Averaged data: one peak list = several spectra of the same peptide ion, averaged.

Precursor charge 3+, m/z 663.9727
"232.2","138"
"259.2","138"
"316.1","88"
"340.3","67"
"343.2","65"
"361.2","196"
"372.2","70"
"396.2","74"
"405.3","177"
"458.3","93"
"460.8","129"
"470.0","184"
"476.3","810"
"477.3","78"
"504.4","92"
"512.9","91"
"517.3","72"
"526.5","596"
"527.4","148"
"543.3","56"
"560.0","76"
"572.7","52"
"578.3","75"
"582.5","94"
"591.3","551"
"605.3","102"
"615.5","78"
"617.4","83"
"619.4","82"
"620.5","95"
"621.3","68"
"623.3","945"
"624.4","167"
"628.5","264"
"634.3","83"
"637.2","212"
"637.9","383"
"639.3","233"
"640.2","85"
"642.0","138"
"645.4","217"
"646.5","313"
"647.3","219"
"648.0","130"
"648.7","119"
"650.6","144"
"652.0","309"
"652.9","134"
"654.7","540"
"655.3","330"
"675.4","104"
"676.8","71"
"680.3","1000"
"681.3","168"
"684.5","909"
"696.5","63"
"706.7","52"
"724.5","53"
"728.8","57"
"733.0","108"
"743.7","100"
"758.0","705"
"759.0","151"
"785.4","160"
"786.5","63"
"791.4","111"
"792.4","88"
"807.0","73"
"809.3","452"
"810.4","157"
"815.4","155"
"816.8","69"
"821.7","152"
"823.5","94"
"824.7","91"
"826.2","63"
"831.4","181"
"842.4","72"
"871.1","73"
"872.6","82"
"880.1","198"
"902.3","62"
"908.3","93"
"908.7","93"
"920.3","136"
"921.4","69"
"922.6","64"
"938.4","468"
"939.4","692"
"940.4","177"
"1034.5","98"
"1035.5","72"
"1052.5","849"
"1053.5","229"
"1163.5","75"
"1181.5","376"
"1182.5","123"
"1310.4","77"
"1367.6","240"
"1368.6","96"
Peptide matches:
* LPEGELGNEIEEGFDEGR 99%
Elemental formula: C84H128N22O34
Calculated monoisotopic mass: 1988.8963 Da
Species: Schizosaccharomyces pombe
Order not shown by the fragments: L1-E3, G4-E5, N8-E9
Assignments:
232.2	y2 +GR
361.2	y3 +E
476.3	y4 +D
623.3	y5 +F
680.3	y6 +G
809.3	y7 +E
405.3	y7^2
938.4	y8 +E
526.5	y9^2 +I
648.0	y11^2 +NE
733.0	y13^2 +LG
340.3	b3 +LPE
639.3	b6 +GEL
1052.5	b10
1181.5	b11 +E
1367.6	b13 +EG
684.5	b13^2
758.0	b14^2 +F
815.4	b15^2 +D
880.1	b16^2 +E
908.3	b17^2 +G
343.2	y3-H2O
517.3	y9-H2O^2
816.8	y15-H2O^2
675.4	b13-H2O^2
871.1	b16-H2O^2
939.4	b9 or y17^2
1034.5	b10-H2O or y9-NH3
477.3	y4 isotope
624.4	y5 isotope
640.2	b6 isotope
681.3	y6 isotope
1053.5	b10 isotope
1182.5	b11 isotope
1368.6	b13 isotope

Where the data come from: The biological source of the sample is Schizosaccharomyces pombe. MS/MS fragmentation: CID. Fragments were measured at unit resolution, so match them within 0.5 m/z.